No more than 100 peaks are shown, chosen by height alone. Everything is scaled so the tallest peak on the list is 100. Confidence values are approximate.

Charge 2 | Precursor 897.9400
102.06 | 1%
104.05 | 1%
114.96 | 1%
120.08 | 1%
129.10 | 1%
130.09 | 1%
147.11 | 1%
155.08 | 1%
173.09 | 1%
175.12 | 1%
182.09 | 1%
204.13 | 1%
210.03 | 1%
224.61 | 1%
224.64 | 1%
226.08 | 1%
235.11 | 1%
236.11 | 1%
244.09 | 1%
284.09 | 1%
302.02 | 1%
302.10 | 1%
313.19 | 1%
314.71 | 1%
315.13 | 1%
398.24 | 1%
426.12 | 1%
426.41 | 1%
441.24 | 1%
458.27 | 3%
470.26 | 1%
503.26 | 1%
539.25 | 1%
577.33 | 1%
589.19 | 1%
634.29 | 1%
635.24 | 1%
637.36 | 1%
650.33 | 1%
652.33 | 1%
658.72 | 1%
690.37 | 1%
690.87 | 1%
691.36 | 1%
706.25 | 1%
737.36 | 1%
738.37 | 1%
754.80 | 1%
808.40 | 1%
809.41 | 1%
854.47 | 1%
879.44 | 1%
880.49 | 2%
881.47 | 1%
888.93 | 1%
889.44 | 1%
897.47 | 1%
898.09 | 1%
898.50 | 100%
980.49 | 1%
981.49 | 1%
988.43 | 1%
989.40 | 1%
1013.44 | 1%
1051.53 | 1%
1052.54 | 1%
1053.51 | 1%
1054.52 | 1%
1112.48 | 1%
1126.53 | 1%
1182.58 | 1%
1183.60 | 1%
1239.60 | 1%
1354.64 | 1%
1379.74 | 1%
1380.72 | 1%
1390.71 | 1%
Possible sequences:
1. QALQDLLSEYMNNAGK (99%)
Mods: none; Chemical formula: C76H123N21O27S; Precursor error: +2.0 ppm; From protein: Catenin alpha-3 (CTNNA3, Q9UI47); Measured neutral mass: 1793.865 Da; Order not shown by the fragments: Q1-L3, S8-Y10, N12-A14
Labelled peaks: [(102.06, "imm(E)"), (104.05, "imm(M)"), (129.10, "y1-H2O"), (130.09, "y1-NH3"), (147.11, "y1"), (182.09, "b2-H2O"), (204.13, "y2"), (313.19, "b3"), (441.24, "b4"), (470.26, "internal LQDL"), (503.26, "y5"), (539.25, "b5-NH3"), (634.29, "y6"), (652.33, "b6-NH3"), (888.93, "prec-H2O^2"), (889.44, "prec-H2O^2 iso1"), (980.49, "b9-H2O"), (981.49, "b9-H2O iso1"), (1013.44, "y9"), (1126.53, "y10"), (1239.60, "y11"), (1354.64, "y12")]

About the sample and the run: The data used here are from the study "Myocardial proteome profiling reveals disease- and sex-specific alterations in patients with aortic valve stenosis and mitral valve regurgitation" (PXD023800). Origin (species): Homo sapiens. Experimental condition: run type: pooled QC; method: Q Exactive HF-X, label-free data-dependent acquisition, unfractionated. Digestion was done with trypsin. Fragmentation used: HCD.